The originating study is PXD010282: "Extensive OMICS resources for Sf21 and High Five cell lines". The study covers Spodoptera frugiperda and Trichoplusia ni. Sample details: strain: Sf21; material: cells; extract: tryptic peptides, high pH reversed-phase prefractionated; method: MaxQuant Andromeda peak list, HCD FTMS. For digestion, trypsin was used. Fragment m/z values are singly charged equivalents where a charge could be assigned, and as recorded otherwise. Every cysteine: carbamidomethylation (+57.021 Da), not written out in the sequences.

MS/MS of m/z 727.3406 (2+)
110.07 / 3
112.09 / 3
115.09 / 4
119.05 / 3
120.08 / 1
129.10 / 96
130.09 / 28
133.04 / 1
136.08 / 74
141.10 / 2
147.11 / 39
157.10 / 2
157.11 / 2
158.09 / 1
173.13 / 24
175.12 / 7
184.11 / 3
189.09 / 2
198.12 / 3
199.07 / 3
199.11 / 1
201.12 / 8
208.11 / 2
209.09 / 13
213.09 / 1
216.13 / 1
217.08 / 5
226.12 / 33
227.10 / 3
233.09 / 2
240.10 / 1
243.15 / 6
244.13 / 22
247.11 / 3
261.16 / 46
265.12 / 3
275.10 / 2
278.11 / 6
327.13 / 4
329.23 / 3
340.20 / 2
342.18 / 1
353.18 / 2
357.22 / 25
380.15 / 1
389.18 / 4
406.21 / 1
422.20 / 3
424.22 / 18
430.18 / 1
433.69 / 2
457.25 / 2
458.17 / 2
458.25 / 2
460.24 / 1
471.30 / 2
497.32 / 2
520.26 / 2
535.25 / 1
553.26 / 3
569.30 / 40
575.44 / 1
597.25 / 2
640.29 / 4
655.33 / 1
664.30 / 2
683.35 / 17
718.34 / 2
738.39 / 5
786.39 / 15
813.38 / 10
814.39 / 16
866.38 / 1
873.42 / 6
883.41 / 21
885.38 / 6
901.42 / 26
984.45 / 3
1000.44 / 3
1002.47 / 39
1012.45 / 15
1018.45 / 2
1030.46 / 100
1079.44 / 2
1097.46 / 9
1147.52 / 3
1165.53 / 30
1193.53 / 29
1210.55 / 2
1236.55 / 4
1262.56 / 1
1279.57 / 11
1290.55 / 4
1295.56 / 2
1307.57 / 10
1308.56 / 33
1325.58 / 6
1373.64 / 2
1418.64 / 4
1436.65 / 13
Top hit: SIRPDNMSEYNK
ID confidence: secure, 99%
Mods: none | Precursor error: -0.1 ppm | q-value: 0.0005 | Measured neutral mass: 1452.667 Da
Fragment annotation:
ion	m/z
R-NH3 immonium	112.09
y1-H2O	129.10
y1-NH3	130.09
Y immonium	136.08
y1	147.11
a2	173.13
int(SE-CO)	189.09
int(SE-H2O)	199.07
b2	201.12
int(PD)	213.09
int(SE)	217.08
y2-H2O	243.15
y2-NH3	244.13
y2	261.16
int(YN)	278.11
int(PDN)	327.13
a3	329.23
b3-NH3	340.20
b6^2	342.18
b3	357.22
int(SEY)	380.15
y3-H2O	406.21
y3	424.22
int(PDNM)	458.17
y4-H2O	535.25
y4	553.26
b5	569.30
y5	640.29
b6	683.35
parent-H2O^2	718.34
a7	786.39
b7	814.39
a8	873.42
b8-H2O	883.41
y7	885.38
b8	901.42
a9	1002.47
b9-H2O	1012.45
b9	1030.46
y9	1097.46
a10	1165.53
b10	1193.53
a11	1279.57
b11-NH3	1290.55
b11	1307.57